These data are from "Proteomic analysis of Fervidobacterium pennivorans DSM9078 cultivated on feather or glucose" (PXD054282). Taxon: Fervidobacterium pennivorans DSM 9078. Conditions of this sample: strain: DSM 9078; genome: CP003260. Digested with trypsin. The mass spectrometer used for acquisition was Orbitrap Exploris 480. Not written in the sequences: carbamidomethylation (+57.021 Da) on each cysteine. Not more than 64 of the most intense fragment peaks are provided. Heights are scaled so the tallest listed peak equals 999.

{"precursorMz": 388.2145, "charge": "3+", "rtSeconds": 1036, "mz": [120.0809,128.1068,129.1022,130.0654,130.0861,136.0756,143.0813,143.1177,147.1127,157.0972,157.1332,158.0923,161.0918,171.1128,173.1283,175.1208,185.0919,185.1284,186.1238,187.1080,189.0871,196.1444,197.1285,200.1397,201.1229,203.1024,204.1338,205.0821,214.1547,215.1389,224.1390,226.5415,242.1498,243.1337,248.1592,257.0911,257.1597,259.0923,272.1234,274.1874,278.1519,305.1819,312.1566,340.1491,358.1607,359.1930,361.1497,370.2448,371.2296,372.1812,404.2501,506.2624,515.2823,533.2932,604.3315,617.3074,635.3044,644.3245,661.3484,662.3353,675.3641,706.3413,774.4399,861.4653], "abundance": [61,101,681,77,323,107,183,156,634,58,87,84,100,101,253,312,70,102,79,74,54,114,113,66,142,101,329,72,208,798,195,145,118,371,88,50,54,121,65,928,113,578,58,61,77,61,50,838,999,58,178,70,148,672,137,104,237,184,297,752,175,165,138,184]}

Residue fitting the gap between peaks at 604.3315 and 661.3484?
Taking the difference yields 57.0169, in agreement with glycine (G), residue mass 57.0215.

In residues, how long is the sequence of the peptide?
Peptide length = 11 residues.

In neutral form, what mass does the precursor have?
Evaluating 3 × (m/z − 1.00728) gives 1161.622 Da.

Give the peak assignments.
147.1127 [y1 +K]; 604.3315 [y5]; 661.3484 [y6 +G]; 774.4399 [y7 +L]; 861.4653 [y8 +S]; 201.1229 [b2 +VT]; 129.1022 [y1-H2O]; 130.0861 [y1-NH3]; 644.3245 [y6-NH3]; 173.1283 [a2]

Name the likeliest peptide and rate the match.
VTTSLGEEAKK (98%)
Apparently also in the isolation window: AAEEVMK, charge 2, m/z 389.19; its peaks: 143.0813 [b2]; 272.1234 [b3]; 278.1519 [y2]; 506.2624 [y4]; 635.3044 [y5]; 706.3413 [y6]